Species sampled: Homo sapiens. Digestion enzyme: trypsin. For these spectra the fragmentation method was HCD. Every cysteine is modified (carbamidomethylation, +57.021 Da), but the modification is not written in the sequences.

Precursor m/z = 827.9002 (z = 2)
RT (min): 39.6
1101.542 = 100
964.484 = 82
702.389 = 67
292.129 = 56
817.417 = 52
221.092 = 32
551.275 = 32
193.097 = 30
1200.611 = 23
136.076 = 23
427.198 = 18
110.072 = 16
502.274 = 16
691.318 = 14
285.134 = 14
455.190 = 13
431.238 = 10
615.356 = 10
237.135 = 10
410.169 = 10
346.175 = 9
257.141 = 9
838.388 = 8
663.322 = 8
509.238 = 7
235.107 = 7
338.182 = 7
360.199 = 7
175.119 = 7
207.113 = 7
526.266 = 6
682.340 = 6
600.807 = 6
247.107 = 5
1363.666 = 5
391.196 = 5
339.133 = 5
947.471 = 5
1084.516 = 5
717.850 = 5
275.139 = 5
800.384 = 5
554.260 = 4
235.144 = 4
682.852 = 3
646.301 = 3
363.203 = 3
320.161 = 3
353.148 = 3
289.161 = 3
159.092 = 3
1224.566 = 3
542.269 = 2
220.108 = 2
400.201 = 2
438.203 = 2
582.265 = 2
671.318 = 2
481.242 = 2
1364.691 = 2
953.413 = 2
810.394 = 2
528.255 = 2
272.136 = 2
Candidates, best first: {"GYAYVHFDSLAAANR": 0.99}
Matched intensity: 88% | Cleavages seen: 13 of 14 | Protein's organism: Homo sapiens | Order not shown by the fragments: G1-Y2
Peak identities:
110.072  imm(H)
136.076  imm(Y)
175.119  y1
193.097  a2
207.113  int(YA-CO)
221.092  b2
235.107  int(YA)
237.135  int(VH)
257.141  int(HF-CO)
272.136  y2-NH3
285.134  int(HF)
289.161  y2
292.129  b3
360.199  y3
400.201  int(YVH)
427.198  a4
431.238  y4
455.190  b4
502.274  y5
526.266  a5
542.269  y10-H2O^2
551.275  y10^2
554.260  b5
600.807  y11^2
615.356  y6
663.322  a6
682.340  y12^2
691.318  b6
702.389  y7
800.384  y8-NH3
810.394  a7
817.417  y8
838.388  b7
953.413  b8
964.484  y9
1084.516  y10-NH3
1101.542  y10
1200.611  y11
1224.566  b11
1363.666  y12